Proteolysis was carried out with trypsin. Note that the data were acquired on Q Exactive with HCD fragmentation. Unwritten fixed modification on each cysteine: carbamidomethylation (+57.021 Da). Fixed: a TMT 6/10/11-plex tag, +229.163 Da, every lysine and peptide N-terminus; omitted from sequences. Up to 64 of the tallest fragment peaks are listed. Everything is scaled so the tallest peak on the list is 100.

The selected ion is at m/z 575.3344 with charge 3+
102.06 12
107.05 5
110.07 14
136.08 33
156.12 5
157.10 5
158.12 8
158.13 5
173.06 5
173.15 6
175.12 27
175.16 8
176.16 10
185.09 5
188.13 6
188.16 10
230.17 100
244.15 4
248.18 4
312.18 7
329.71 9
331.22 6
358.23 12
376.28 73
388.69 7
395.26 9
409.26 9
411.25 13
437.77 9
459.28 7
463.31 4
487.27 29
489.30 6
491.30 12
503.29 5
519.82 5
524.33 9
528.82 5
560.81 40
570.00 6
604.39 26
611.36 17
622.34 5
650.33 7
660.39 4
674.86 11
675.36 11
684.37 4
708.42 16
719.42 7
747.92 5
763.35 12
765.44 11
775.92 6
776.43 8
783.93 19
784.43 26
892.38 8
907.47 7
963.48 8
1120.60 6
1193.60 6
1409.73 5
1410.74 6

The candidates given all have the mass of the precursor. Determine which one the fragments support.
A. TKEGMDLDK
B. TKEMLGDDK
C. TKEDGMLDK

A fits best.

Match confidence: 0.99
Fragment matches: 376.28: y1, 491.30: y2, 604.39: y3, 719.42: y4, 907.47: y6, 331.22: b1, 409.26: b3²⁺, 437.77: b4²⁺, 503.29: b5²⁺, 1120.60: b6, 560.81: b6²⁺, 674.86: b8²⁺, 102.06: immonium E, 230.17: tag ion, 675.36: b8²⁺ iso1